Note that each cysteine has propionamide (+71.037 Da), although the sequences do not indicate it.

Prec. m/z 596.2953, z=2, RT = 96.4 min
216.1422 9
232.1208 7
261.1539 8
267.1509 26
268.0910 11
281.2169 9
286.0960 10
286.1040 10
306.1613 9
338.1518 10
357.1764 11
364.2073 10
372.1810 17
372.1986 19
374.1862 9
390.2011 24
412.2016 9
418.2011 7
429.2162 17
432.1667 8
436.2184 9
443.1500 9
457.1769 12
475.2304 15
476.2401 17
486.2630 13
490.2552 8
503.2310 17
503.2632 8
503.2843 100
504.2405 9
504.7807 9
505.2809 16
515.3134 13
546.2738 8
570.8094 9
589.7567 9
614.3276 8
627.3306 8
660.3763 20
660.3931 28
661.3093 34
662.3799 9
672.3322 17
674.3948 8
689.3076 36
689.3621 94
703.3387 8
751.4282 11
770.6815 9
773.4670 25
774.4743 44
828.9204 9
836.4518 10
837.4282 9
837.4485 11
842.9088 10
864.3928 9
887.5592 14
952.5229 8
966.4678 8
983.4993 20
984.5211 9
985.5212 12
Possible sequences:
- (-17.03)-QPFFWLENK (0.99)
Molecular formula: C60H78N12O14
Bond coverage: 5 of 8
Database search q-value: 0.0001
Species: Homo sapiens
Order taken from the database: Q1-P2, N8-K9
Explained peaks: 261.1539 y2+ | 390.2011 y3+ | 503.2843 y4+ | 689.3621 y5+ | 983.4993 y7+ | 503.2310 b4+ | 689.3076 b5+ | 372.1810 y3-H2O+ | 486.2630 y4-NH3+ | 672.3322 y5-NH3+ | 966.4678 y7-NH3+ | 338.1518 b3-H2O+ | 661.3093 a5+ | 357.1764 LEN internal | 429.2162 WLE internal

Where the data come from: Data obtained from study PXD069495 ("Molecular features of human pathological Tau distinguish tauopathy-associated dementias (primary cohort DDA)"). The sample is from Homo sapiens. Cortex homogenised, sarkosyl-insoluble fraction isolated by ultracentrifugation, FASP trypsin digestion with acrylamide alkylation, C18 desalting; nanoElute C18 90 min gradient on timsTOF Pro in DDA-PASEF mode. Conditions of this sample: material: cerebral cortex; clinical group: Alzheimer disease; extract: sarkosyl-insoluble fraction. Digestion: trypsin. Instrument: timsTOF Pro.